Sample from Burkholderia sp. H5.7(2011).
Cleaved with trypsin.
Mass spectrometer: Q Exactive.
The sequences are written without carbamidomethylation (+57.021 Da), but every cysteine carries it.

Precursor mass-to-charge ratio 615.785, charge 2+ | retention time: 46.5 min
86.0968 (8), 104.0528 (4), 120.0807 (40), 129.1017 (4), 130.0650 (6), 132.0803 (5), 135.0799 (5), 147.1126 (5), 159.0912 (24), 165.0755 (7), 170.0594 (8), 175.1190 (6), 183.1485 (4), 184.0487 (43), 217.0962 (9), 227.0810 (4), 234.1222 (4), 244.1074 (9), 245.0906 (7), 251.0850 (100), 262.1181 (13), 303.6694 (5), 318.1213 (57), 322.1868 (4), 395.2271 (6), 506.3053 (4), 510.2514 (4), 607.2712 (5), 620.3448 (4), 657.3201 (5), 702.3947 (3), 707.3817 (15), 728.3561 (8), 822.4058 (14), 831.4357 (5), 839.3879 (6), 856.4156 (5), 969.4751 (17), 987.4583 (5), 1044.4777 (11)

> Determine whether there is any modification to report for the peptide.
No reportable modification.

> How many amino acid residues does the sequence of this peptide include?
Residues: 10.

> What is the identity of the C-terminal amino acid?
Lysine (K)

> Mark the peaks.
- y1, 147.11
- y3, 395.23
- y4, 510.25
- y5, 657.32
- y6, 728.36
- y7, 856.42
- y8, 987.46
- y9, 1044.48
- b2, 244.11
- y1-H2O, 129.10
- y7-NH3, 839.39
- prec-NH3²⁺, 607.27
- Imm-M, 104.05
- Imm-F, 120.08
- Imm-W, 159.09

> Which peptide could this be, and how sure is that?
WGMQAFDTFK (high, 99%)
Probable co-eluting peptide: FNFDSNALFR (2+), giving y1 175.12, b2 262.12, y2 322.19, y4 506.31, y5 620.34, y6 707.38, y7 822.41, y8 969.48